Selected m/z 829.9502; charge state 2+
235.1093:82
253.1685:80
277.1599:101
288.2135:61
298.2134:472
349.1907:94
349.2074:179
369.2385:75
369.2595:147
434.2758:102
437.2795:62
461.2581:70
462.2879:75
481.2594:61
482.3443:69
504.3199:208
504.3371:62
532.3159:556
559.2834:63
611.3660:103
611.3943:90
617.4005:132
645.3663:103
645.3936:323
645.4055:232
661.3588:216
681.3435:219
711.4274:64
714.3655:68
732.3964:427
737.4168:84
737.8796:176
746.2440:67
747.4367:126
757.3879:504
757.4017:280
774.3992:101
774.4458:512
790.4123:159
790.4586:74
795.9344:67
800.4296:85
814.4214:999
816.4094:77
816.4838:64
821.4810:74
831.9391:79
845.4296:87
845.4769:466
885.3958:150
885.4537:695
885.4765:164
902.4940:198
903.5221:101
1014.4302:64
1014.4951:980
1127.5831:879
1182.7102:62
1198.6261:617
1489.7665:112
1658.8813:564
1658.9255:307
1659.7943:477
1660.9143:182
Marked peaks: y5 at 757.4017, y6 at 814.4214, y7 at 885.4537, y8 at 1014.4951, y9 at 1127.5831, y10 at 1198.6261, y11^2 at 681.3435, y12^2 at 737.8796, b3 at 298.2134, b5 at 532.3159, b6 at 645.3936, b7 at 774.4458, b8 at 845.4769, b9 at 902.4940, a5 at 504.3199, a6 at 617.4005, precursor at 1658.8813, int. YA at 235.1093
Rank 1: LALYALEAGPE[Carbamidomethyl]WIR (medium)

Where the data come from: Material from Oryza sativa was analysed. The study seeks protein interactors of DNR1, a rice factor regulating nitrogen use efficiency. DNR1-Flag was immunoprecipitated from transgenic rice lines and co-purified proteins were identified by mass spectrometry. Recorded for this sample: strain: Zhonghua 11; genotype: pAct::DNR1-Flag transgenic; treatment: anti-Flag co-immunoprecipitation of DNR1-Flag; extract: anti-Flag immunoprecipitate, gel band. The protease used was trypsin. Instrument = autoflex; fragmentation = CID.